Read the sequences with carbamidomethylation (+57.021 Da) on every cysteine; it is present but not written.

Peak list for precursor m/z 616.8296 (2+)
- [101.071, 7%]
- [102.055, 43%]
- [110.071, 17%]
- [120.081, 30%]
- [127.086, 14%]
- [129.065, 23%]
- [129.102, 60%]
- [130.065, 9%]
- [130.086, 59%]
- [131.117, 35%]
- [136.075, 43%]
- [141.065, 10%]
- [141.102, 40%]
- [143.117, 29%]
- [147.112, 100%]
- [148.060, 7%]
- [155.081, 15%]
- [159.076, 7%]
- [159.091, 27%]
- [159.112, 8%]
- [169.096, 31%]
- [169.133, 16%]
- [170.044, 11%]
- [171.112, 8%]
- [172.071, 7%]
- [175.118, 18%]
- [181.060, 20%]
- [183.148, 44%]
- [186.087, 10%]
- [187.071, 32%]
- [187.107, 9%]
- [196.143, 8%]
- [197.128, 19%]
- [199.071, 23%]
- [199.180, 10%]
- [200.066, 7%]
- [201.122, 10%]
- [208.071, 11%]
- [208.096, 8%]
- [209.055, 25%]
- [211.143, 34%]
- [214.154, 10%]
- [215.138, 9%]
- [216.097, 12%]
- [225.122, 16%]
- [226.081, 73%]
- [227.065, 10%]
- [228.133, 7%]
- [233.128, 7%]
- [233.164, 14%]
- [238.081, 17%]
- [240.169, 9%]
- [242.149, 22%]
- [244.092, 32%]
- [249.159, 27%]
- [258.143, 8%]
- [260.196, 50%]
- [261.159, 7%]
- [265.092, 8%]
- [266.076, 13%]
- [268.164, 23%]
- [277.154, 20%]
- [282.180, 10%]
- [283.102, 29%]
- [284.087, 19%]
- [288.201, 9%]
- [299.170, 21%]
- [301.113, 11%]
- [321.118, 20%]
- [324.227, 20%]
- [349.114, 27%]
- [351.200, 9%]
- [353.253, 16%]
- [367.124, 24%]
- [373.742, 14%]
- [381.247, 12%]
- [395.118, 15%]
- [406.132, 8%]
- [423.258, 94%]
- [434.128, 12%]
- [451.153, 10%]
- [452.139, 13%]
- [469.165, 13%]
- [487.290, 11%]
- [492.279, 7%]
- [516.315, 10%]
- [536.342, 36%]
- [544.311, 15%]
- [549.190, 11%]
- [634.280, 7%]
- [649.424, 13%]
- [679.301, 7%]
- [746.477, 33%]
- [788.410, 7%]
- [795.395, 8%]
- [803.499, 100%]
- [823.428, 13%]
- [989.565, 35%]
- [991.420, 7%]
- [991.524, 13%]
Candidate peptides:
- ENGEGPLIYLK (99%)
Elemental formula: C56H89N13O18; Error: -0.2 ppm; Explained intensity: 46%; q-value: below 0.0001; Residues whose order the peaks leave open: E1-N2
Ion assignments: y7 = 803.499, y1 = 147.112, y3 = 423.258, b2-H2O = 226.081, y1-H2O = 129.102, y1-NH3 = 130.086, y2 = 260.196, a1 = 102.055, Imm-Y = 136.075, y4 = 536.342, y9 = 989.565, y6 = 746.477, b2 = 244.092, b3-H2O = 283.102, GPL internal = 268.164, PLI internal = 324.227, b3-NH3 = 284.087, y6^2 = 373.742, y5 = 649.424, b5-H2O = 469.165, GPLI internal = 381.247, a2 = 216.097, PLIY internal = 487.290, b3 = 301.113, b2-NH3 = 227.065, b7-H2O = 679.301

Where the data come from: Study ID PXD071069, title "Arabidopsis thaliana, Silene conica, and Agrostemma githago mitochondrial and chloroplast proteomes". Recorded for this sample: organism: Arabidopsis thaliana; strain: Col-0; material: purified chloroplasts from rosette leaves; time: about 9 weeks after sowing; medium: potting mix, short day (10 h light); extract: PreOmics iST lysis, S-trap tryptic digest. Enzymatic digestion was performed using trypsin. Acquisition details: instrument Q Exactive HF, fragmentation HCD.